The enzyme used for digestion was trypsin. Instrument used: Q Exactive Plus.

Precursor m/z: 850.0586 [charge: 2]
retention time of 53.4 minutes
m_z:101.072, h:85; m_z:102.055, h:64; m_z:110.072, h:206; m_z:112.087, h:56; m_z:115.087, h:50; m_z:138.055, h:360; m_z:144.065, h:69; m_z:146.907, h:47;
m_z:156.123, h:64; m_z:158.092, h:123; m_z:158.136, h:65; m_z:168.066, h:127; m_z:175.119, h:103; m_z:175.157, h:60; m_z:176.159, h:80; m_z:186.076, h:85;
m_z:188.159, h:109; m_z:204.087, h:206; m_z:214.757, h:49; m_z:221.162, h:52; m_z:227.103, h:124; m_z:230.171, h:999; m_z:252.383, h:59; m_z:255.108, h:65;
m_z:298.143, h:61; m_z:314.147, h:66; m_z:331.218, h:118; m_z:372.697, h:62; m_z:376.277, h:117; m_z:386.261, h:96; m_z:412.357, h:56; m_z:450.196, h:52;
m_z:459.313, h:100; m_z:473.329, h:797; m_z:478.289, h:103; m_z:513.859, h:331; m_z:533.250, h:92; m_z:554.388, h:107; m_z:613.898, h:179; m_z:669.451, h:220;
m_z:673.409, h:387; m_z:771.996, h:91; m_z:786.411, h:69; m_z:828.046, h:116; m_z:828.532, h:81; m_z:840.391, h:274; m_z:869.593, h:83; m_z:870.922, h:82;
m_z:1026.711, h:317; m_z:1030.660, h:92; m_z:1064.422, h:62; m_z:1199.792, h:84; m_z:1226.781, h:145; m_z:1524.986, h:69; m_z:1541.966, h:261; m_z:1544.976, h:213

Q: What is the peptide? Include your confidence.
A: TK[TMT6plex]VDK[TMT6plex]PVPK[TMT6plex]
Confidence: firm

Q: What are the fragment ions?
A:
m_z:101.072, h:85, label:none; m_z:102.055, h:64, label:none; m_z:110.072, h:206, label:none; m_z:112.087, h:56, label:none; m_z:115.087, h:50, label:none; m_z:138.055, h:360, label:none; m_z:144.065, h:69, label:none; m_z:146.907, h:47, label:none;
m_z:156.123, h:64, label:none; m_z:158.092, h:123, label:none; m_z:158.136, h:65, label:none; m_z:168.066, h:127, label:none; m_z:175.119, h:103, label:none; m_z:175.157, h:60, label:none; m_z:176.159, h:80, label:none; m_z:186.076, h:85, label:none;
m_z:188.159, h:109, label:none; m_z:204.087, h:206, label:none; m_z:214.757, h:49, label:none; m_z:221.162, h:52, label:none; m_z:227.103, h:124, label:none; m_z:230.171, h:999, label:cleaved tag; m_z:252.383, h:59, label:none; m_z:255.108, h:65, label:none;
m_z:298.143, h:61, label:none; m_z:314.147, h:66, label:none; m_z:331.218, h:118, label:none; m_z:372.697, h:62, label:none; m_z:376.277, h:117, label:y1; m_z:386.261, h:96, label:none; m_z:412.357, h:56, label:none; m_z:450.196, h:52, label:none;
m_z:459.313, h:100, label:b2; m_z:473.329, h:797, label:y2; m_z:478.289, h:103, label:none; m_z:513.859, h:331, label:y5(2+); m_z:533.250, h:92, label:none; m_z:554.388, h:107, label:y3-18; m_z:613.898, h:179, label:b7(2+); m_z:669.451, h:220, label:y4;
m_z:673.409, h:387, label:b4; m_z:771.996, h:91, label:none; m_z:786.411, h:69, label:none; m_z:828.046, h:116, label:none; m_z:828.532, h:81, label:none; m_z:840.391, h:274, label:none; m_z:869.593, h:83, label:none; m_z:870.922, h:82, label:none;
m_z:1026.711, h:317, label:y5; m_z:1030.660, h:92, label:b5; m_z:1064.422, h:62, label:none; m_z:1199.792, h:84, label:none; m_z:1226.781, h:145, label:b7; m_z:1524.986, h:69, label:none; m_z:1541.966, h:261, label:none; m_z:1544.976, h:213, label:none

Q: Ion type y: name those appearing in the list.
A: y1, y2, y4 and y5.